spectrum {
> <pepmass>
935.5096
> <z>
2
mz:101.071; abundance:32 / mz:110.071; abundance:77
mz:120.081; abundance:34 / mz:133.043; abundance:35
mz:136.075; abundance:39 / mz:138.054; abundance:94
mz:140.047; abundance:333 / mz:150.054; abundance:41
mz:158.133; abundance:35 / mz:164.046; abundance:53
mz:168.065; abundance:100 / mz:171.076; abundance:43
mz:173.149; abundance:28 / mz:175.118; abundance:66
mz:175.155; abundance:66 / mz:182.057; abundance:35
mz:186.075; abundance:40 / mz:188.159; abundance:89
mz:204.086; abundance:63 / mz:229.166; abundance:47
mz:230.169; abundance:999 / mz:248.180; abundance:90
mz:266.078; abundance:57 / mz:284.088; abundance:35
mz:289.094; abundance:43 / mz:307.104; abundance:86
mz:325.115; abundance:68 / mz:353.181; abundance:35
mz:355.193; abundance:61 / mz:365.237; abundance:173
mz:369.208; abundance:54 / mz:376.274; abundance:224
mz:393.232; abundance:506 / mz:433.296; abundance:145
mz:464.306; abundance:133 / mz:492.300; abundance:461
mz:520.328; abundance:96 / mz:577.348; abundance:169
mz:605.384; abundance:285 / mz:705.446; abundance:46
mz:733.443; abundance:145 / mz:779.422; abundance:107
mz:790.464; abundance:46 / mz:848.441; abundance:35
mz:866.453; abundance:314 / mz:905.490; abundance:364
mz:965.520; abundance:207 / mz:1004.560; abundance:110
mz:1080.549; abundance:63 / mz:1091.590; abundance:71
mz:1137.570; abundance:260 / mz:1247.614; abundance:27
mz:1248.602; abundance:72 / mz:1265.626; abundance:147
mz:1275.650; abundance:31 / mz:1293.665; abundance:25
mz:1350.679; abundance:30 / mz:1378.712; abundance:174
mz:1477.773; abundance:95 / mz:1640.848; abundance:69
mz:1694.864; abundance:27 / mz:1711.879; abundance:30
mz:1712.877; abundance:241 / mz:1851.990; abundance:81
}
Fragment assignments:
376.274 y1 +K[TMT6plex]
433.296 y2 +G
520.328 y3 +S
577.348 y4 +G
779.422 y5 +W[Oxidation]
866.453 y6 +S
965.520 y7 +V
1080.549 y8 +D
1137.570 y9 +G
1265.626 y10 +Q
1378.712 y11 +L
1477.773 y12 +V
393.232 b1 +[TMT6plex]-Y
492.300 b2 +V
605.384 b3 +L
733.443 b4 +Q
790.464 b5 +G
905.490 b6 +D
1004.560 b7 +V
1091.590 b8 +S
1293.665 b9 +W[Oxidation]
1350.679 b10 +G
848.441 y6-H2O
1247.614 y10-H2O
1248.602 y10-NH3
1275.650 b9-H2O
365.237 a1
464.306 a2
705.446 a4
101.071 imm. Q
136.075 imm. Y
230.169 whole tag
Potential peptides:
1. [TMT6plex]-YVLQGDVSW[Oxidation]GSGK[TMT6plex] [0.90]
Theoretical neutral mass: 1869.0038 Da
From protein: Trypsin-containing gene product B (trypsinB, A0A1T4JH32)
Location: 309-321
Precursor neutral mass: 1869.005 Da

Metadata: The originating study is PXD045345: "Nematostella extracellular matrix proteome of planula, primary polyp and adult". The material is from Nematostella vectensis. Experimental condition: material: decellularized mesoglea (extracellular matrix). Enzyme used for proteolysis: trypsin. Data were collected on Q Exactive.